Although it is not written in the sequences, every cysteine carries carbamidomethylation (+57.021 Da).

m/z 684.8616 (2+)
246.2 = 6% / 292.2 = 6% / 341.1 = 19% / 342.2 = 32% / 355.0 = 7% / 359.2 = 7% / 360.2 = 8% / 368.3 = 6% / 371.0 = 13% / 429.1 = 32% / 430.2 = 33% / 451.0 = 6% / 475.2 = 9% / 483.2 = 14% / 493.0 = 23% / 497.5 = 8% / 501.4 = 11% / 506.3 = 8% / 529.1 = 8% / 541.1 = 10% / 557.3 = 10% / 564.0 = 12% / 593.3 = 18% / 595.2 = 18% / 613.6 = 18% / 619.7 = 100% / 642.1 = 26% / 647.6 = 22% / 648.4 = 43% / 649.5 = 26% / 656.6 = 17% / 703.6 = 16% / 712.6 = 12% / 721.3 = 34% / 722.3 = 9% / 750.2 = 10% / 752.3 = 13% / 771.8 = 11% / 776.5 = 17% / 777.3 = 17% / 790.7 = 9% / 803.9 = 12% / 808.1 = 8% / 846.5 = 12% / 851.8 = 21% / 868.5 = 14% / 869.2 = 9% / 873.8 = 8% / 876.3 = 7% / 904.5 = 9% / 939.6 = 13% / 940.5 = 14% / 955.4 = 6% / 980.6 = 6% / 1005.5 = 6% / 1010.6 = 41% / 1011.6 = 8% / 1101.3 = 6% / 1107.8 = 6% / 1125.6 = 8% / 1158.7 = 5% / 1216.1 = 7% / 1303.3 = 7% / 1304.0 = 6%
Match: YQSTLQFAANLL
Probability: 0.99
Competing matches: nothing close
Mods: none
Calculated mass: 1367.7085 Da
Mass error: +0.1 ppm
Intensity explained: 28%
Cleavages seen: 6 of 11
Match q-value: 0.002
Precursor neutral mass: 1367.709 Da
Order taken from the database: Y1-Q2, S3-L5, N10-L12
Peak annotations: b2 = 292.2, y3 = 359.2, y4 = 430.2, y5-H2O = 483.2, y5 = 501.4, b5 = 593.3, y6 = 648.4, b6 = 721.3, b6 M+1 = 722.3, y7 = 776.5, b7 = 868.5, b8 = 939.6, b9 = 1010.6, b9 M+1 = 1011.6

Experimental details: Material from Arabidopsis thaliana was analysed. Enzymatic digestion was performed using trypsin. Spectrometer: LTQ Orbitrap Velos. The fragment scans are low resolution (about ±0.5 m/z).